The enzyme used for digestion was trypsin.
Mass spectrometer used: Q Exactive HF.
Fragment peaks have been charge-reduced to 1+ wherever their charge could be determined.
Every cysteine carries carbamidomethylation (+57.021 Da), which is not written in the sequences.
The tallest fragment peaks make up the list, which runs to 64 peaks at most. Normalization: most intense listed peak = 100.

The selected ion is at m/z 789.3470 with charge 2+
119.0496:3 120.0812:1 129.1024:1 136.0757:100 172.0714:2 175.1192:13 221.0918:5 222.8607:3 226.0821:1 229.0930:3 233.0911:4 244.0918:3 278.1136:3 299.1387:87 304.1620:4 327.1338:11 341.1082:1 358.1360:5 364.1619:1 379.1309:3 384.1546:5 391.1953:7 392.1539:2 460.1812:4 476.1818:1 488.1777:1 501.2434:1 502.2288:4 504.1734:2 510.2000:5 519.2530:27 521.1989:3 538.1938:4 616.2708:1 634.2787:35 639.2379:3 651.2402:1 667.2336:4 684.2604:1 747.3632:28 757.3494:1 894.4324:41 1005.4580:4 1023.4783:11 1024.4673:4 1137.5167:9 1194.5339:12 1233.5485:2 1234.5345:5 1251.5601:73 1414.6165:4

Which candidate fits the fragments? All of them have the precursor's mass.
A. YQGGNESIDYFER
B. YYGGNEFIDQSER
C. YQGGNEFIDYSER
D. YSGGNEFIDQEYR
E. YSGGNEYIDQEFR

Answer: B
Matched b and y ions stand at 3 for A, 15 for B, 4 for C, 2 for D and 2 for E.

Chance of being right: 99%
Peak identities: [(175.1192, "y1"), (304.1620, "y2"), (391.1953, "y3"), (519.2530, "y4"), (634.2787, "y5"), (747.3632, "y6"), (894.4324, "y7"), (1023.4783, "y8"), (1137.5167, "y9"), (1194.5339, "y10"), (1251.5601, "y11"), (1414.6165, "y12"), (327.1338, "b2"), (384.1546, "b3"), (684.2604, "b6"), (501.2434, "y4-H2O"), (502.2288, "y4-NH3"), (616.2708, "y5-H2O"), (1005.4580, "y8-H2O"), (1233.5485, "y11-H2O"), (1234.5345, "y11-NH3"), (538.1938, "b5-NH3"), (667.2336, "b6-NH3"), (299.1387, "a2"), (172.0714, "int(GN)"), (221.0918, "int(YG)"), (226.0821, "int(NE-H2O)"), (229.0930, "int(GGN)"), (244.0918, "int(NE)"), (278.1136, "int(YGG)"), (358.1360, "int(GGNE)"), (392.1539, "int(YGGN)"), (120.0812, "imm(F)"), (136.0757, "imm(Y)")]